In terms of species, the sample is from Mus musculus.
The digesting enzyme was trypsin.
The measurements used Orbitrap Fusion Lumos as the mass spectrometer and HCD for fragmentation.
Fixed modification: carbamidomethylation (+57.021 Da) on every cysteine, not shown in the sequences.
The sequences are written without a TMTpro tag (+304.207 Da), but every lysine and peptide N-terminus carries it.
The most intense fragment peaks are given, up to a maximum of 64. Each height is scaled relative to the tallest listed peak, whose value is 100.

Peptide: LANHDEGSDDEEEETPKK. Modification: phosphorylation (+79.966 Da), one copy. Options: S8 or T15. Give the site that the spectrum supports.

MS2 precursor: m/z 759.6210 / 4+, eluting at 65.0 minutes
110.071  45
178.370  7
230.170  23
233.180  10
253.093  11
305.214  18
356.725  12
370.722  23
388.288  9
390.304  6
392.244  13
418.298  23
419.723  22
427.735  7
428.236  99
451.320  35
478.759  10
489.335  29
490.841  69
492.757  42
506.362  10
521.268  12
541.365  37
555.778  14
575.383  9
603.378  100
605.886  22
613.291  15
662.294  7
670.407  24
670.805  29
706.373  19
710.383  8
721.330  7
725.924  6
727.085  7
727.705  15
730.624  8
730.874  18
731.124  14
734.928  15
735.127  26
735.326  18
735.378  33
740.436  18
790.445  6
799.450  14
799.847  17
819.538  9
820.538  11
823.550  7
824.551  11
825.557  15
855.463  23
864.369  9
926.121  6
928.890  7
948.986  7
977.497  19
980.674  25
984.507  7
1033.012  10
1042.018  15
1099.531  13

The site is S8: LANHDEGS[+79.9663]DDEEEETPKK. Placement on S8 fits y4^2 at 541.365, y5^2 at 605.886 and y6^2 at 670.407; placement on T15 does not.

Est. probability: 99%
What each peak is: {"b3": 603.378, "b5^2": 428.236, "y3^2": 490.841, "imm(H)": 110.071, "b6^2": 492.757, "y4^2": 541.365, "y1": 451.320, "parent-H3PO4^4+i": 735.378, "b2": 489.335, "b10-H3PO4^2": 670.805, "parent-H3PO4^4": 735.127, "y3": 980.674, "y6^2": 670.407, "b5": 855.463, "b1": 418.298, "b4^2": 370.722, "b5-NH3^2": 419.723, "y5^2": 605.886, "y12-H3PO4^2": 977.497, "whole tag": 305.214, "b4": 740.436, "b11-H3PO4^2": 735.326, "b12-H3PO4^2": 799.847, "y13-H3PO4^2": 1042.018, "b9-H3PO4^2": 613.291, "y7^2": 734.928, "y8^2": 799.450, "b8-H3PO4^2": 555.778, "y14-H3PO4^2": 1099.531, "b7^2": 521.268, "HD internal": 253.093, "b13-H3PO4^2": 864.369, "a3": 575.383, "b14-H3PO4^2": 928.890, "b6": 984.507, "y11-H3PO4^2": 948.986, "y8-H2O^2": 790.445, "a1": 390.304, "y7-H2O^2": 725.924}